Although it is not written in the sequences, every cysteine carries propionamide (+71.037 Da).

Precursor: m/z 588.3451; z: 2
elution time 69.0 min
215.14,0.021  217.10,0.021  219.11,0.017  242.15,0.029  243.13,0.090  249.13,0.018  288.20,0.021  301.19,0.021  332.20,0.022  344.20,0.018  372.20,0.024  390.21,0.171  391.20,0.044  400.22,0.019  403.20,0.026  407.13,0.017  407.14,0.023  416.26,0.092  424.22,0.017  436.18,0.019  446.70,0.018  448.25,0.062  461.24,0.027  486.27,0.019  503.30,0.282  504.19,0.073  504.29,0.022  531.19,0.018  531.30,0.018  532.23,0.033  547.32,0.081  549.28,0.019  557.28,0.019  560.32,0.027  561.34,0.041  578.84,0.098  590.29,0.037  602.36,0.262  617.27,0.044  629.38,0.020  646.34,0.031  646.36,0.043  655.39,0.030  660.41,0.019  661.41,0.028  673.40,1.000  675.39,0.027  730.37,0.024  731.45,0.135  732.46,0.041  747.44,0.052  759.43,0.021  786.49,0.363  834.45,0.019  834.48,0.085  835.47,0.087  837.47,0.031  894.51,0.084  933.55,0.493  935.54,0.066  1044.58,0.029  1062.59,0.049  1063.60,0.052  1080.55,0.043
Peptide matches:
- LEFIAVSQLR	99%
Precursor error: +3.9 ppm
Cleavages seen: 8 of 9
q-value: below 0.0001
Species: Homo sapiens
Specificity: one end was not made by the enzyme
Identified fragments: 215.14 [a2], 242.15 [int QL], 243.13 [b2], 288.20 [y2], 332.20 [int FIA], 372.20 [b3-H2O], 390.21 [b3], 416.26 [y3], 461.24 [int EFIA], 486.27 [y4-NH3], 503.30 [b4], 602.36 [y5], 655.39 [b6-H2O], 673.40 [b6], 786.49 [y7], 933.55 [y8], 1044.58 [y9-H2O], 1062.59 [y9], 1063.60 [y9 isotope]

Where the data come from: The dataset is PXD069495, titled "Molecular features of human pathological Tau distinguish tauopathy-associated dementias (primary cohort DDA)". The origin of the sample is Homo sapiens. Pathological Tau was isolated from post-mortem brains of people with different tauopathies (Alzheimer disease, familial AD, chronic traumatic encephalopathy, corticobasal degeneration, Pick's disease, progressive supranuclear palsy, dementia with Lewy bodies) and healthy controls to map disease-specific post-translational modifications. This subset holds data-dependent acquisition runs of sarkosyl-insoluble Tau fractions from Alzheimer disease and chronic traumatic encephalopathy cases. Conditions of this sample: material: cerebral cortex; clinical group: chronic traumatic encephalopathy; extract: sarkosyl-insoluble fraction. Digestion: trypsin. Instrument: timsTOF Pro.